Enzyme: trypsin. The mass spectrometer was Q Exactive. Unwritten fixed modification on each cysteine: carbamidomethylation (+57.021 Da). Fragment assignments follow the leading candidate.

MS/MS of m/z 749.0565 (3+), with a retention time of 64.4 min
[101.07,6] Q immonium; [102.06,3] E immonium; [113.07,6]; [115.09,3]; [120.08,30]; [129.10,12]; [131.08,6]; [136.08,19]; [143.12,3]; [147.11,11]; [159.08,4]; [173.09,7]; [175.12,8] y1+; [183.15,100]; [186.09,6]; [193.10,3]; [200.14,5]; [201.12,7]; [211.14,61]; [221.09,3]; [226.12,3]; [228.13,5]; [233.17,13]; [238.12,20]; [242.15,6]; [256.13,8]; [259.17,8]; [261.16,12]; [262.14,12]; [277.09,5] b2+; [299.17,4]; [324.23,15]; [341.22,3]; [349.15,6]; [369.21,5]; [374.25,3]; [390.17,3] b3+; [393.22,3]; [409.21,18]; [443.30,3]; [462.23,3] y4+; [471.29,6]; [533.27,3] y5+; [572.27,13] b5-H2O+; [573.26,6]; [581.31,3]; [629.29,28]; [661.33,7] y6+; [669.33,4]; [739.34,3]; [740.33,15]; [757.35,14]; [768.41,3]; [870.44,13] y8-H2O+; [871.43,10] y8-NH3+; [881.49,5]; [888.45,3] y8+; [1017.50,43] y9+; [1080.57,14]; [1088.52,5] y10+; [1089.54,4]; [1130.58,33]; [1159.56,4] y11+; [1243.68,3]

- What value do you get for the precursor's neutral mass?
  2244.148 Da [(m/z − 1.00728) × 3].

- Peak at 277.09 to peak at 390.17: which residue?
  Gap of 113.08 observed, consistent with residue mass 113.08 for leucine or isoleucine (L/I).

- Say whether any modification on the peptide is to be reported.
  Yes. Modification(s): oxidation on M1.

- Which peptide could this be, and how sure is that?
  M(ox)ELTVVGINIAAENLQAAESR (secure)
Likely co-fragmented peptide: GTPIIFIQGYFDK, charge 2, m/z 749.90; its peaks: 147.11 -> y1+ | 159.08 -> b2+ | 256.13 -> b3+ | 262.14 -> y2+ | 369.21 -> b4+ | 409.21 -> y3+ | 629.29 -> y5+ | 757.35 -> y6+ | 1130.58 -> y9+ | 1243.68 -> y10+